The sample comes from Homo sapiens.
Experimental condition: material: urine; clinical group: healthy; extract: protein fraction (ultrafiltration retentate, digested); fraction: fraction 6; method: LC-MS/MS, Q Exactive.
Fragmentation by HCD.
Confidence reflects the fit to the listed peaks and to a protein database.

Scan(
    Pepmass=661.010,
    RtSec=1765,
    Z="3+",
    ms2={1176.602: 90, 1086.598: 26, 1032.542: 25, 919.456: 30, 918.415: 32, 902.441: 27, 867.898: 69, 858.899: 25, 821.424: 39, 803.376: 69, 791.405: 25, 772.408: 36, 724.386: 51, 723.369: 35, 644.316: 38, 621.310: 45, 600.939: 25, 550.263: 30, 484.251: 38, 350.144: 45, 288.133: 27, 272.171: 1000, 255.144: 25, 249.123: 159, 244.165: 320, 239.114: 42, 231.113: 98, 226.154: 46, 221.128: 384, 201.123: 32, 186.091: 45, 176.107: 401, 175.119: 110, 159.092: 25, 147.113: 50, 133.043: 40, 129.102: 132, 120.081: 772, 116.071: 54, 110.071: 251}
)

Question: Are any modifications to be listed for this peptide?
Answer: Negative.

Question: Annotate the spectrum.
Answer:
Imm-H	110.07
Imm-F	120.08
y1	175.12
int SL	201.12
int FT-CO	221.13
int FT-H2O	231.11
int FT	249.12
y2-NH3	255.14
y2	272.17
int HPD	350.14
y4	484.25
y5	621.31
y13^2	724.39
b7	791.41
y7	821.42
b8-NH3	902.44
b8	919.46

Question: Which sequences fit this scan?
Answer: ERFTGSLQQLTVHPDPR (prob. 0.90)

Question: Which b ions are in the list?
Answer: b7 and b8.